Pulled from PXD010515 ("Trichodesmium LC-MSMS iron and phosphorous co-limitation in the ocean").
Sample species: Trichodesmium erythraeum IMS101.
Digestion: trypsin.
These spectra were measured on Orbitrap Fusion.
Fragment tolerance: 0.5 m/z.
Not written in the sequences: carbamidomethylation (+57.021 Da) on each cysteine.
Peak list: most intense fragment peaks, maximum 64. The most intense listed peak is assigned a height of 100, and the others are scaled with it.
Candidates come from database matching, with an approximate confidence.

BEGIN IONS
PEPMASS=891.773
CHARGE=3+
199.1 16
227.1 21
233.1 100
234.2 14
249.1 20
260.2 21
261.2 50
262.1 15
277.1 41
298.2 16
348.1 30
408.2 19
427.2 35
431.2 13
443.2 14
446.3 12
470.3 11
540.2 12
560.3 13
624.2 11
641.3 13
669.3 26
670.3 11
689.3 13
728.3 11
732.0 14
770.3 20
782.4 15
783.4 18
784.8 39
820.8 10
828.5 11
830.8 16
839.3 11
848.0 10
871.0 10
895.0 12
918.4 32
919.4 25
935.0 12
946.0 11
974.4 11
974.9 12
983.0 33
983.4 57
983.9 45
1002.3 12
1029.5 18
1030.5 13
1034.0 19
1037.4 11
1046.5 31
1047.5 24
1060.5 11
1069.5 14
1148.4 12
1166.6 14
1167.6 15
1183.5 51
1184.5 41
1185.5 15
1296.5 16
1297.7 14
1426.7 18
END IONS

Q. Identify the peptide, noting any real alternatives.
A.
1) FLFEATPEAELEIHQTQENGEIK [almost certain]

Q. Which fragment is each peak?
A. 233.1 is a2+, 260.2 is y2+, 261.2 is b2+, 408.2 is b3+, 446.3 is y4+, 560.3 is y5+, 689.3 is y6+, 770.3 is y13++, 918.4 is y8+, 983.4 is y17++, 983.9 is b17-H2O++, 1034.0 is y18++, 1046.5 is y9+, 1047.5 is y9+ M+1, 1069.5 is y19++, 1166.6 is y10-NH3+, 1183.5 is y10+, 1184.5 is y10+ M+1, 1296.5 is y11+, 1297.7 is y11+ M+1